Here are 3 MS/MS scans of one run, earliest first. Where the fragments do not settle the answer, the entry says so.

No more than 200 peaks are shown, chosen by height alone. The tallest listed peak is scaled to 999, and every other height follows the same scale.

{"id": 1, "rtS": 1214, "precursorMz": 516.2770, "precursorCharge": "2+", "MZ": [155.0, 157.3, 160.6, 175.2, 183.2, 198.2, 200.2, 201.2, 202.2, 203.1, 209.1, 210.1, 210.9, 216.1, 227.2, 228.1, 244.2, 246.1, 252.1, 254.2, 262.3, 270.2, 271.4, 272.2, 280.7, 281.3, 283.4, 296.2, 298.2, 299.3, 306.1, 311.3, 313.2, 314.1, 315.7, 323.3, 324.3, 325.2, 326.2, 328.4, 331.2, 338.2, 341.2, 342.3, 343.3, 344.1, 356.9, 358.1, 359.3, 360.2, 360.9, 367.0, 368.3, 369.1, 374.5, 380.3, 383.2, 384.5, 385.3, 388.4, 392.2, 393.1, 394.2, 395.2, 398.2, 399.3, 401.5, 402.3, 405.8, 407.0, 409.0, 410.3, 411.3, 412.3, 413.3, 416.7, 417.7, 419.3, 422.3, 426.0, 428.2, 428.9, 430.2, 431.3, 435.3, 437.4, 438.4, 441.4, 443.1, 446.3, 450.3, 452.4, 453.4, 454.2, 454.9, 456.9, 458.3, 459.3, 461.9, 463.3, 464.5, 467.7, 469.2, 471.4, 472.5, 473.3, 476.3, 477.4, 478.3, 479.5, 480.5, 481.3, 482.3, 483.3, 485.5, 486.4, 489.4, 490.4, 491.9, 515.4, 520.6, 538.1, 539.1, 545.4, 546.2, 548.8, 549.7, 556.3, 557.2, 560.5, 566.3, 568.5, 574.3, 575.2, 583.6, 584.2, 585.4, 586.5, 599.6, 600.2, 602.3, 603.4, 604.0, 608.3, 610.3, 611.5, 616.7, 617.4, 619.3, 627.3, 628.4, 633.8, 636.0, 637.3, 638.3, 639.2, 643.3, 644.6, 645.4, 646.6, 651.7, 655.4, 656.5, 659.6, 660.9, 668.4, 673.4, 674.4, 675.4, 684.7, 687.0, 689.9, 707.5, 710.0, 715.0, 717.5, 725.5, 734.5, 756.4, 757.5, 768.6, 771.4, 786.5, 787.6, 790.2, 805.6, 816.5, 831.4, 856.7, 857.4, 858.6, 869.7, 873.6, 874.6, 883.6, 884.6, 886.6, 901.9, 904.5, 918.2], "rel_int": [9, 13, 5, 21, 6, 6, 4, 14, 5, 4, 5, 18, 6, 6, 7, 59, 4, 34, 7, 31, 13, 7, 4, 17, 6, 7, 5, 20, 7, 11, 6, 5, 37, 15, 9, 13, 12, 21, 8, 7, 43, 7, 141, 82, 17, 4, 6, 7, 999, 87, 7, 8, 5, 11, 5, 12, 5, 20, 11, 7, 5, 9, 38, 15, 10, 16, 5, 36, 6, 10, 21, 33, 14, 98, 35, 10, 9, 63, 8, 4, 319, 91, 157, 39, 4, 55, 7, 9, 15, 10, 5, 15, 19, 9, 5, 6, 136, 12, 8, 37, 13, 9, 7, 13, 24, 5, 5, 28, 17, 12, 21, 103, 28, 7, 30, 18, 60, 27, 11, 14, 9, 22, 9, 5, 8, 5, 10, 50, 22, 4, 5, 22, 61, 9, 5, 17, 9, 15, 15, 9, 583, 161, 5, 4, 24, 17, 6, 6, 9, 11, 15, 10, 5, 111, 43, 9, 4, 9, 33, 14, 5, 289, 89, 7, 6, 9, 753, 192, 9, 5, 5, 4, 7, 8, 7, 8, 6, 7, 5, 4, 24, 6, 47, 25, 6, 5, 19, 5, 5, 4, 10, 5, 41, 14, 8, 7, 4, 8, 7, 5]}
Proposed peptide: RVCAGEGLAR - 0.40; or DVGSLASVQR - 0.15; or something unlisted - 0.45
Another sequence also explains some of the peaks.
Annotated peaks for the first candidate: y3 or b3 (359.3) | y7 (673.4) | y6 (602.3) | b7-H2O or y7-H2O (655.4) | y7 isotope (674.4) | y6 isotope (603.4) | b4 (430.2) | y3-H2O or b3-H2O (341.2) | b4-H2O (412.3) | b8 (786.5) | a3 (331.2) | b4 isotope (431.3) | a4 (402.3) | y2 (246.1) | b8 isotope (787.6) | y1 (175.2)

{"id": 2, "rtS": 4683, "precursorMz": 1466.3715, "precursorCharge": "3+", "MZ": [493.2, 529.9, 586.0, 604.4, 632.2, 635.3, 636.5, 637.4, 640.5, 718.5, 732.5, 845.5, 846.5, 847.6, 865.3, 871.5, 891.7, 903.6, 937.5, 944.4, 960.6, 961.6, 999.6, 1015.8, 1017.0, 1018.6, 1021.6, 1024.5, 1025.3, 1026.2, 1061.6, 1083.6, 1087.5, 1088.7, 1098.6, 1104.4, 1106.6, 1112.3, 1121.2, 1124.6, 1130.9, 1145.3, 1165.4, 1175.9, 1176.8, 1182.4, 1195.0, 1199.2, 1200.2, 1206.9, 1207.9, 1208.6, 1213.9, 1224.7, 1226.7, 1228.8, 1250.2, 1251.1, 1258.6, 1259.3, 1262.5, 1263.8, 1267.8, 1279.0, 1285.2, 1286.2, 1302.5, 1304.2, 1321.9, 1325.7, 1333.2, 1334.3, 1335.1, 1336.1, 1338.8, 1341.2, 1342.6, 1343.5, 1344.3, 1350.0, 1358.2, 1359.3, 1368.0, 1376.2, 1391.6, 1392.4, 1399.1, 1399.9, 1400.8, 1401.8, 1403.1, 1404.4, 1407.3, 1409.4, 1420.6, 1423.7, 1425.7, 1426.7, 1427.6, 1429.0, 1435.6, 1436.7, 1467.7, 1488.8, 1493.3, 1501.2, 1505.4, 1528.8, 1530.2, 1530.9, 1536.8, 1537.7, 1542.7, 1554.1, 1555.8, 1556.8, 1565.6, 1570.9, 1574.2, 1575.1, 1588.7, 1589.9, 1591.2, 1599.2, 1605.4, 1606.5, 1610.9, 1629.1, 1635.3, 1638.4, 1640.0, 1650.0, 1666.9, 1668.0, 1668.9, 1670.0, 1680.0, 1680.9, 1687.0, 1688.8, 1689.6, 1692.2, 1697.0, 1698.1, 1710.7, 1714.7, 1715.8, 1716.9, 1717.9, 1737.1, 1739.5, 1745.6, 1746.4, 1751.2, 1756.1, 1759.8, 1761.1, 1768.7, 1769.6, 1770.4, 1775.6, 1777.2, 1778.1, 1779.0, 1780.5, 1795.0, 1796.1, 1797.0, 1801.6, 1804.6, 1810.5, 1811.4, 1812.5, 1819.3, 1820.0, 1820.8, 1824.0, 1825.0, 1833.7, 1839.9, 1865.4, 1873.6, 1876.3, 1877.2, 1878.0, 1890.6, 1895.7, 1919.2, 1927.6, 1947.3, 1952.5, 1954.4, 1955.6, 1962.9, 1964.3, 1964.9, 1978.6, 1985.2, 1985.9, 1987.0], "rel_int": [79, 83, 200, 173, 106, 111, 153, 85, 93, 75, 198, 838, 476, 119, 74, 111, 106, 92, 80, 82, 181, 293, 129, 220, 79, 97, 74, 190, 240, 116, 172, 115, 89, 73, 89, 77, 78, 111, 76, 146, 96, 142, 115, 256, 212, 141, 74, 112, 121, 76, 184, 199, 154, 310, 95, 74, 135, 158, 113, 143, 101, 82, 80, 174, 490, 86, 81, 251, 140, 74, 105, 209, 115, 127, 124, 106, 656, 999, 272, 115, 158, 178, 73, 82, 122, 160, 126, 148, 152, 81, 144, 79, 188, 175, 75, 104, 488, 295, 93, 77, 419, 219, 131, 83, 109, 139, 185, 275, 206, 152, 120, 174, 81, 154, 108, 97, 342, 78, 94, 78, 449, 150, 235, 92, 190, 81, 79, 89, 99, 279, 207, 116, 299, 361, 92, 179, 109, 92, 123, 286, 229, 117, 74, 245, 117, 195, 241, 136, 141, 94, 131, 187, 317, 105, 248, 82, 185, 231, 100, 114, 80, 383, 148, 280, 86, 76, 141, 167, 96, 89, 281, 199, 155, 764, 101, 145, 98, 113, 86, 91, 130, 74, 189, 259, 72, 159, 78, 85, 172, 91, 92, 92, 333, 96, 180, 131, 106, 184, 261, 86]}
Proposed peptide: STLMDTLFNTKFEGEPATHTQPGVQLQSNTYDLQESNVR - 0.90
Annotated peaks: y7 (845.5) | y24++ (1342.6) | y12 (1425.7) | y7 isotope (846.5) | y26++ (1435.6) | b32++ (1777.2) | y14 isotope (1668.0) | y10 (1224.7) | y14 (1666.9) | y12 isotope (1426.7) | b13 (1528.8) | b21++ (1175.9) | y6 (732.5) | y21++ (1207.9) | y8 (960.6) | y5 (604.4) | b10 (1124.6) | y11 (1338.8) | y13-NH3 (1536.8) | b33++ (1833.7) | b15-H2O (1697.0)

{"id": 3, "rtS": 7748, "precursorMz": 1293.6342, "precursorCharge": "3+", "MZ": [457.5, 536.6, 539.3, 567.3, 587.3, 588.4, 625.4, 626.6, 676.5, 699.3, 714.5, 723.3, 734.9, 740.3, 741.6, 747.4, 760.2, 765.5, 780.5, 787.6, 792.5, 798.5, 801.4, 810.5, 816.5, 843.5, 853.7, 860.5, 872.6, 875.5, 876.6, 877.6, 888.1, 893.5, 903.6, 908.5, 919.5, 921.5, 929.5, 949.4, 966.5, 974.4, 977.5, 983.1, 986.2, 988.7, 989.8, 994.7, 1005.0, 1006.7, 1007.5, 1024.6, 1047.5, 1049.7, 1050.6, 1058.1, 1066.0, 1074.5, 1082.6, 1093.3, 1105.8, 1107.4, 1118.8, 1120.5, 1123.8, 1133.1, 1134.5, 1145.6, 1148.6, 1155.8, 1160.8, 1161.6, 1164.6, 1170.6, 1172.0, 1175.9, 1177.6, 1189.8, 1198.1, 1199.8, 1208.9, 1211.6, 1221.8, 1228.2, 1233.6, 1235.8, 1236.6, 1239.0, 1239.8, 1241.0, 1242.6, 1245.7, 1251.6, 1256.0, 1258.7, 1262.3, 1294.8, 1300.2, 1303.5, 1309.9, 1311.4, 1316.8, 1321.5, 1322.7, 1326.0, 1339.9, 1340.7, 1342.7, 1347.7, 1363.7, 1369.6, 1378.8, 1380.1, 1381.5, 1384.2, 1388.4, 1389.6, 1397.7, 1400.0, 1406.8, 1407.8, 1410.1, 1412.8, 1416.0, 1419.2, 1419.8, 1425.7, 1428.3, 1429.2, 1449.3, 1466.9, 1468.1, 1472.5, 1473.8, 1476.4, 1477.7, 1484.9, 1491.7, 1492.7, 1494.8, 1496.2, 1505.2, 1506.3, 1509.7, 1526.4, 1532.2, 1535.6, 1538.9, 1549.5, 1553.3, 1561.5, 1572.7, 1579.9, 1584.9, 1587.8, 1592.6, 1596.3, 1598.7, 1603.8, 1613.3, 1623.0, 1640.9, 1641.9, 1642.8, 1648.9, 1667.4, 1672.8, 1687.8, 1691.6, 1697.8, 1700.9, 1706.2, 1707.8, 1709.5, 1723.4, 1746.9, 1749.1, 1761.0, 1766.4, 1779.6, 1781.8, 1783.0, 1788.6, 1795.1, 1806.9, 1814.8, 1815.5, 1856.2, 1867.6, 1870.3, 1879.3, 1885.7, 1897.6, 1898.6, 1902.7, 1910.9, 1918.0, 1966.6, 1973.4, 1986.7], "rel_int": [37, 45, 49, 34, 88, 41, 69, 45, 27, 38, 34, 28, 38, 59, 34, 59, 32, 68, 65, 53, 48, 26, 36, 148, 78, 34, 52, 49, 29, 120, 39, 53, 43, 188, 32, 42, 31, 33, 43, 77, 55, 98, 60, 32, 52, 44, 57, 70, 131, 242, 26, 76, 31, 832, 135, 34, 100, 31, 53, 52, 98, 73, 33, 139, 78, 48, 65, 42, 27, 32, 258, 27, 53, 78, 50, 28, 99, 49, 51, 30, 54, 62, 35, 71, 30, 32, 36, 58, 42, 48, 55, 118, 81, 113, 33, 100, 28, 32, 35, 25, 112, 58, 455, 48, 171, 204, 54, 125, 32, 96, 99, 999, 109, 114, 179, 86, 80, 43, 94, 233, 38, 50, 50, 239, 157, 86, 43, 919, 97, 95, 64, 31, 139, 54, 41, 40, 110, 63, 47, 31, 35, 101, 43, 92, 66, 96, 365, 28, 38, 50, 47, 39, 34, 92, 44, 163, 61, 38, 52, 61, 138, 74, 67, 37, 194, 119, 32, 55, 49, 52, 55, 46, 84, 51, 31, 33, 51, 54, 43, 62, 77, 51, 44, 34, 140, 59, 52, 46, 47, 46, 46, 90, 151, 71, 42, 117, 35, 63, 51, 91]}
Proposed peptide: EGGVQLLLTIVDTPGFGDAVDNSNCWQPVIDYIDSK - 0.90
Annotated peaks: y25++ (1378.8) | y26++ (1428.3) | y9 (1049.7) | y24++ (1321.5) | y28++ (1535.6) | b10-H2O (1006.7) | b27++ (1416.0) | b27-H2O++ (1406.8) | b13 (1339.9) | b9-H2O (893.5) | b8 (810.5) | b16-H2O (1623.0) | y9 isotope (1050.6) | b26-H2O++ (1342.7) | y27++ (1484.9) | y10 (1177.6) | b11-H2O (1105.8) | y11 (1363.7) | b11 (1123.8) | y15 (1781.8) | b10 (1024.6) | b16 (1640.9) | y5 (625.4) | b16 isotope (1641.9) | y12 (1466.9) | y6 (740.3) | b13 isotope (1340.7) | y15 isotope (1783.0) | y12 isotope (1468.1) | b10-H2O isotope (1007.5)

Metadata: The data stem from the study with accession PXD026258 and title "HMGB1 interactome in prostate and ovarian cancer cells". The analysed material came from Homo sapiens. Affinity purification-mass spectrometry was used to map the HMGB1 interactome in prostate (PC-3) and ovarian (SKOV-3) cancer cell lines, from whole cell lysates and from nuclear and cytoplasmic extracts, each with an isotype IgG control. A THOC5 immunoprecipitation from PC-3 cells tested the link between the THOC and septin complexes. Sample details: material: cancer cells. Protease used: trypsin. Fragmentation: CID; instrument: LTQ Orbitrap Velos. Fragment m/z values are accurate only to about 0.5.